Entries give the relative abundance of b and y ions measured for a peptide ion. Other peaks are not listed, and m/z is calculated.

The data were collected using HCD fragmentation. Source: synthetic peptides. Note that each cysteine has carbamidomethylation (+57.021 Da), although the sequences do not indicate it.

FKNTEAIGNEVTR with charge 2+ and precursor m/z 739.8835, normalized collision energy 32
175.119 10 y1
276.167 44 y2
276.171 44 b2
375.235 7 y3
390.214 20 b3
491.261 5 b4
504.278 4 y4
602.302 3 y11++
602.304 3 b11++
618.321 7 y5
620.304 7 b5
666.349 23 y12++
675.342 64 y6
691.341 7 b6
788.426 35 y7
804.425 7 b7
859.463 63 y8
988.506 34 y9
1089.553 45 y10
1104.532 1 b10
1203.596 100 y11
1203.600 100 b11
1331.691 1 y12

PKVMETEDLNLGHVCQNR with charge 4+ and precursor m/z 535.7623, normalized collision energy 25
175.119 3 y1
226.155 8 b2
293.157 2 b5++
325.223 4 b3
343.681 10 b6++
366.514 2 y9+++
404.208 3 y10+++
407.193 6 y6++
408.202 16 b7++
417.220 2 y3
435.704 29 y7++
442.551 1 y11+++
456.264 4 b4
465.715 30 b8++
492.246 29 y8++
519.248 8 y13+++
521.933 2 b14+++
549.267 92 y9++
577.251 8 y4
579.279 5 b10++
585.307 12 b5
605.809 38 y10++
663.323 100 y11++
664.332 33 b12++
676.320 12 y5
686.354 12 b6
727.844 29 y12++
778.368 8 y13++
813.378 3 y6
815.397 5 b7
870.400 4 y7
930.424 13 b8

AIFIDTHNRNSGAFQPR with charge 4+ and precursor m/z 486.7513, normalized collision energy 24
175.119 1 y1
185.128 7 b2
272.172 1 y2
274.153 1 y4++
332.197 1 b3
400.230 1 y3
428.550 1 y11+++
462.232 3 y12+++
500.575 4 y13+++
516.770 1 y9++
538.269 9 y14+++
547.299 1 y4
560.308 1 b5
573.792 3 y10++
587.292 100 y15+++
590.629 1 b16+++
591.804 1 b10++
618.336 1 y5
624.987 3 y16+++
642.321 2 y11++
663.831 1 b12++
675.357 1 y6
692.845 3 y12++
699.350 1 b13++
750.359 12 y13++
762.389 1 y7
772.884 1 b14++
806.901 1 y14++
876.432 1 y8

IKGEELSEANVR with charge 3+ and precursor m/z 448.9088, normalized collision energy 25
175.119 8 y1
194.619 1 y3++
230.137 4 y4++
242.186 6 b2
274.187 8 y2
279.150 4 b5++
294.659 1 y5++
335.692 6 b6++
338.175 16 y6++
379.208 8 b7++
388.230 34 y3
394.717 1 y7++
428.250 3 b4
443.729 3 b8++
459.267 100 y4
479.248 1 b9++
552.270 1 y10++
557.293 47 b5
588.310 68 y5
616.318 8 y11++
670.377 31 b6
675.342 75 y6
757.409 11 b7
788.426 3 y7
886.452 9 b8
917.469 1 y8
957.489 1 b9
1071.532 1 b10

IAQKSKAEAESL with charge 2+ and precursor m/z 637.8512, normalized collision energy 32
132.102 37 y1
185.128 53 b2
219.134 100 y2
313.187 30 b3
348.177 5 y3
419.214 8 y4
428.748 4 b8++
441.282 8 b4
464.267 7 b9++
481.761 4 y9++
528.314 10 b5
528.788 26 b10++
545.791 17 y10++
572.304 50 b11++
581.309 62 y11++
619.293 4 y6
656.409 8 b6
727.446 11 b7
747.388 10 y7
834.420 56 y8
856.489 27 b8
927.526 27 b9
962.515 56 y9
1056.568 42 b10
1090.574 19 y10
1143.600 11 b11
1161.611 18 y11

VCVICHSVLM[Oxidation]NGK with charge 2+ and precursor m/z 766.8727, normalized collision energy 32
147.113 14 y1
204.134 23 y2
260.106 100 b2
318.177 33 y3
359.175 66 b3
465.213 21 y4
472.259 11 b4
578.297 26 y5
587.789 13 y10++
637.323 14 y11++
717.339 36 y12++
764.397 27 y7
856.380 17 b7
901.456 32 y8
955.449 12 b8
1061.487 74 y9
1068.533 22 b9
1174.571 24 y10

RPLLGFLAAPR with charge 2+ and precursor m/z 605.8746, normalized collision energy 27
175.119 34 y1
272.172 13 y2
343.209 6 y3
399.255 5 b7++
434.774 9 b8++
527.824 12 y10++
731.420 11 y7
797.503 10 b7
844.504 7 y8
868.540 13 b8
939.577 64 b9
957.588 7 y9
1036.630 9 b10
1054.641 100 y10

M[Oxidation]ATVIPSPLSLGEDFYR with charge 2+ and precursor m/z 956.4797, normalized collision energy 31
175.119 1 y1
219.080 16 b2
320.127 8 b3
338.182 1 y2
419.196 10 b4
485.251 7 y3
532.280 4 b5
598.801 3 y10++
600.278 2 y4
642.317 1 y11++
690.843 2 y12++
729.320 1 y5
747.385 1 y13++
786.342 3 y6
899.426 2 y7
986.458 4 y8
1099.542 1 y9
1196.595 7 y10
1283.627 3 y11
1380.679 100 y12
1493.763 13 y13
1592.832 4 y14
1693.880 2 y15

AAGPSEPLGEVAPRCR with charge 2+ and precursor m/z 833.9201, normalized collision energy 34
143.081 4 b2
175.119 17 y1
200.103 2 b3
297.156 3 b4
335.150 7 y2
384.188 3 b5
472.740 6 y8++
513.230 7 b6
577.809 100 y10++
588.303 11 y4
642.330 22 y11++
659.341 7 y5
734.372 22 y13++
758.409 7 y6
762.883 36 y14++
798.402 12 y15++
909.431 5 b10
944.473 9 y8
1008.500 3 b11
1057.557 4 y9
1154.610 27 y10
1370.685 3 y12

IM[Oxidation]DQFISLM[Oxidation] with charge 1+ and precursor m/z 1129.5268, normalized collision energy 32
166.053 46 y1
261.127 50 b2
279.137 26 y2
366.169 26 y3
376.154 54 b3
479.253 18 y4
504.212 82 b4
651.281 100 b5
764.365 15 b6